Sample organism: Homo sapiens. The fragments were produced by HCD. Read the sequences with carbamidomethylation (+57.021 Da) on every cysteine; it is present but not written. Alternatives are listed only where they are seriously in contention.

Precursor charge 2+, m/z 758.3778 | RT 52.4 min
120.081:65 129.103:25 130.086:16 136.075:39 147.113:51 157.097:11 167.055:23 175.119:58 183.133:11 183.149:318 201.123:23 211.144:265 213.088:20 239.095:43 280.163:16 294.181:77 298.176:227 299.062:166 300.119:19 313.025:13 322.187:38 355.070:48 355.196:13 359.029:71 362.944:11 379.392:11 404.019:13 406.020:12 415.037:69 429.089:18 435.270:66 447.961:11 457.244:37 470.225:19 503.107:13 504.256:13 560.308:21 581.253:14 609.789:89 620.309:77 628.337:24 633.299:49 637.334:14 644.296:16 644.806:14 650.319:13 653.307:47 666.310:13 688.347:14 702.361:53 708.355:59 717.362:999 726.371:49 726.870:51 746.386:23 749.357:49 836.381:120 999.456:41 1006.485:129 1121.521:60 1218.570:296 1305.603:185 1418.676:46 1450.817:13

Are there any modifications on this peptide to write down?
No, none to report.

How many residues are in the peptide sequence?
13 amino acid residues.

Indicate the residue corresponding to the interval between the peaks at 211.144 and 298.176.
Observed 87.032, residue mass 87.032, matched to serine (S).

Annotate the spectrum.
a2 = 183.149; y10 = 1218.570; b2 = 211.144; b3 = 298.176; y11 = 1305.603; y8 = 1006.485; y6 = 836.381; y10²⁺ = 609.789; y4 = 620.309; y2 = 294.181; immonium F = 120.081; y9 = 1121.521; y1 = 147.113; y5 = 749.357; y11²⁺ = 653.307; y12 = 1418.676; immonium Y = 136.075; y3 = 457.244; y1-H2O = 129.103; int. LS = 201.123; int. PD = 213.088; int. PDGLS = 470.225; int. SPD = 300.119; y11-H2O²⁺ = 644.296; y1-NH3 = 130.086; b3-H2O = 280.163

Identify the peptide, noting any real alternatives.
PLSPDGLSEYYFK (highly likely)

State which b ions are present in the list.
b2 and b3.

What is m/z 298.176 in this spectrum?
Peak at m/z 298.176, assigned b3: the first 3 residues (PLS), charge 1+.

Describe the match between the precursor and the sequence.
The error is +7.7 ppm, given a calculated m/z of 758.3719.

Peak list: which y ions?
y1, y2, y3, y4, y5, y6, y8, y9, y10, y11 and y12.